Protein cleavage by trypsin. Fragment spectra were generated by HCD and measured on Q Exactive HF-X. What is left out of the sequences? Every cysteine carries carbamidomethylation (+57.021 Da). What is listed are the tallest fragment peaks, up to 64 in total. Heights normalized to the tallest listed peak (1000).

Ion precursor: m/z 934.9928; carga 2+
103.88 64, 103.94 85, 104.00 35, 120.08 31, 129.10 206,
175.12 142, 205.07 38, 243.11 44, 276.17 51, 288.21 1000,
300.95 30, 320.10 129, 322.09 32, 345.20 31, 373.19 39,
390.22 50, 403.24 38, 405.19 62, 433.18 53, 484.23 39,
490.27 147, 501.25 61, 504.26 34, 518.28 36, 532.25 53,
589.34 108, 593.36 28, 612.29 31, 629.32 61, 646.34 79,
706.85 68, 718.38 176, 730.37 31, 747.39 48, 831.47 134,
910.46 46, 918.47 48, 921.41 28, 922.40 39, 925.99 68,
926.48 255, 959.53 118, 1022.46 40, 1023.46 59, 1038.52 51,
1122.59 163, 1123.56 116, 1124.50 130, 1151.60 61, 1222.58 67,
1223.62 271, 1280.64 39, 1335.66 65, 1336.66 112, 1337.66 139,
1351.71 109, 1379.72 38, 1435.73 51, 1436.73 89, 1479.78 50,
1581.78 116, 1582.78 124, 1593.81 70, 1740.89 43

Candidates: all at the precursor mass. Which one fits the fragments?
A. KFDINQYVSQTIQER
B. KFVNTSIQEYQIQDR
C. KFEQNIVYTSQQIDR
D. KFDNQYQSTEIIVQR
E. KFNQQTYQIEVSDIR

Select E (KFNQQTYQIEVSDIR). How many b and y ions does each candidate match? 6 for A, 3 for B, 6 for C, 3 for D and 20 for E.

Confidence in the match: 99%
Fragment matches: y1 +R 175.12, y2 +I 288.21, y3 +D 403.24, y4 +S 490.27, y5 +V 589.34, y6 +E 718.38, y7 +I 831.47, y8 +Q 959.53, y9 +Y 1122.59, y11 +QT 1351.71, y12 +Q 1479.78, y13 +N 1593.81, y14 +F 1740.89, b2 +KF 276.17, b3 +N 390.22, b4 +Q 518.28, b5 +Q 646.34, b6 +T 747.39, b7 +Y 910.46, b8 +Q 1038.52, b9 +I 1151.60, b10 +E 1280.64, b11 +V 1379.72, b13 +SD 1581.78, b3-17 373.19, b4-17 501.25, b5-17 629.32, b6-17 730.37, precursor-18^2 925.99, precursor-17^2 926.48, internal-NQ 243.11, immonium F 120.08, b13 M+1 1582.78
Probably mixed in: GM[+15.9949]DIVIVTTANTDEESR, 2+, precursor 933.96. Ions: b2 205.07, b3 320.10, b4 433.18, b5 532.25, y8 921.41, y9 1022.46, y11 1222.58, y12 1335.66